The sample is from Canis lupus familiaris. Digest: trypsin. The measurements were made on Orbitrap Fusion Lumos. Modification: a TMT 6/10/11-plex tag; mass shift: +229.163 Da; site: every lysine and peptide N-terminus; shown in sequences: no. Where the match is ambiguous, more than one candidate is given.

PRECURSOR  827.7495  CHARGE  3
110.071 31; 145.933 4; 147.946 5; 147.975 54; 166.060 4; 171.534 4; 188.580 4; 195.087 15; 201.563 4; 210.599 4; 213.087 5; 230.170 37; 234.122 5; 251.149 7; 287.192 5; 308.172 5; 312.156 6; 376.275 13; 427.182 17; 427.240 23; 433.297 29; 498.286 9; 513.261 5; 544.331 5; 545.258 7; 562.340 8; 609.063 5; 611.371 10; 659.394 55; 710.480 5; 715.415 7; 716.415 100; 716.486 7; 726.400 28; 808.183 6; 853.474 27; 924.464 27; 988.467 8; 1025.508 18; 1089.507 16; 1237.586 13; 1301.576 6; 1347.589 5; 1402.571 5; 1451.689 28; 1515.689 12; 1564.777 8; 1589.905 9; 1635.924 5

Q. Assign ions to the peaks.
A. 110.071 is imm H; 195.087 is HG internal; 213.087 is PD internal; 230.170 is whole tag; 251.149 is IH internal; 287.192 is b1; 308.172 is IHG internal; 312.156 is PDV internal; 376.275 is y1; 427.182 is PDVD internal; 427.240 is y6(2+); 433.297 is y2; 498.286 is b3; 544.331 is y3-H2O; 562.340 is y3; 611.371 is b4; 659.394 is y4; 716.415 is y5; 726.400 is b5; 853.474 is y6; 924.464 is b7-CH4SO; 988.467 is b7; 1025.508 is b8-CH4SO; 1089.507 is b8; 1237.586 is b10-CH4SO; 1451.689 is b12-CH4SO; 1515.689 is b12; 1564.777 is b13-CH4SO

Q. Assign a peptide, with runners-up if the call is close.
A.
#1 GPNLDM[Oxidation]DTPDVDIHGPEGK, probability 99%

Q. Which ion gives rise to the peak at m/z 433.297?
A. The peak at m/z 433.297 is assigned to y2, which represents the last 2 residues (GK), charge 1+.